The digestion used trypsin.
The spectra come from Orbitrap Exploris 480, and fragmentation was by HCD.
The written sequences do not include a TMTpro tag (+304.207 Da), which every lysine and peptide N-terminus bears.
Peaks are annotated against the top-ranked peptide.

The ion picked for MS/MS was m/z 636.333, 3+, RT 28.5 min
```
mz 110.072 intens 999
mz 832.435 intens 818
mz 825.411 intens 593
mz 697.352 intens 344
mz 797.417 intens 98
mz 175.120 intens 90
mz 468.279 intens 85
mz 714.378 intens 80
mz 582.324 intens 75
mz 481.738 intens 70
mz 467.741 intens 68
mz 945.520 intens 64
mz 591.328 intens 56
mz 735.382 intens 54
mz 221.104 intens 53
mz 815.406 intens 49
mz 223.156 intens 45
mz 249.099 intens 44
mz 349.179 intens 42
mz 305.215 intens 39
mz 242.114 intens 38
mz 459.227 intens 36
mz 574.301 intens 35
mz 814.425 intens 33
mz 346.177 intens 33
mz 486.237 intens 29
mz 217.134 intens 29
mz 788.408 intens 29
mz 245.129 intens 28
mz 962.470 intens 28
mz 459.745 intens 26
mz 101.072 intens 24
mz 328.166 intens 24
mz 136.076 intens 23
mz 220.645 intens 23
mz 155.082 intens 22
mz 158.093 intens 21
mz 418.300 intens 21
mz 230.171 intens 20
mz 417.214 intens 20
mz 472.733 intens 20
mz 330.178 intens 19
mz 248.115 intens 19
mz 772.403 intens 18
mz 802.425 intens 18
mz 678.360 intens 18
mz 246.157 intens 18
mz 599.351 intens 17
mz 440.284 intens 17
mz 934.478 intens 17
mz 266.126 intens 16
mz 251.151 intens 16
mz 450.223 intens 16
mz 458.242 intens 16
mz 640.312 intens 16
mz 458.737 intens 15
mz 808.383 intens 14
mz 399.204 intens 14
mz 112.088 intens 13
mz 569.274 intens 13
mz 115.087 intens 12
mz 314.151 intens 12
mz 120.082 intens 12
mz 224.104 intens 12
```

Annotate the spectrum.
m/z 175.120: y1
m/z 246.157: y2
m/z 591.328: y5
m/z 678.360: y6
m/z 735.382: y7
m/z 832.435: y8
m/z 945.520: y9
m/z 468.279: b1
m/z 582.324: b2
m/z 697.352: b3
m/z 825.411: b4
m/z 962.470: b5
m/z 481.738: b5²⁺
m/z 158.093: y1-NH3
m/z 330.178: y3-NH3
m/z 574.301: y5-NH3
m/z 814.425: y8-H2O
m/z 815.406: y8-NH3
m/z 808.383: b4-NH3
m/z 472.733: b5-H2O²⁺
m/z 440.284: a1
m/z 797.417: a4
m/z 934.478: a5
m/z 155.082: PG internal
m/z 217.134: PF-CO internal
m/z 223.156: HI-CO internal
m/z 224.104: PGS-H2O internal
m/z 242.114: PGS internal
m/z 245.129: PF internal
m/z 251.151: HI internal
m/z 266.126: QH internal
m/z 328.166: PFT-H2O internal
m/z 346.177: PFT internal
m/z 417.214: PFTA internal
m/z 486.237: PGSPF internal
m/z 101.072: imm Q
m/z 110.072: imm H
m/z 112.088: imm R-NH3
m/z 120.082: imm F
m/z 136.076: imm Y
m/z 305.215: intact tag

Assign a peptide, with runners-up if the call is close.
YNDQHIPGSPFTAR
Certainty: very high

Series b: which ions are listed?
b1, b2, b3, b4 and b5.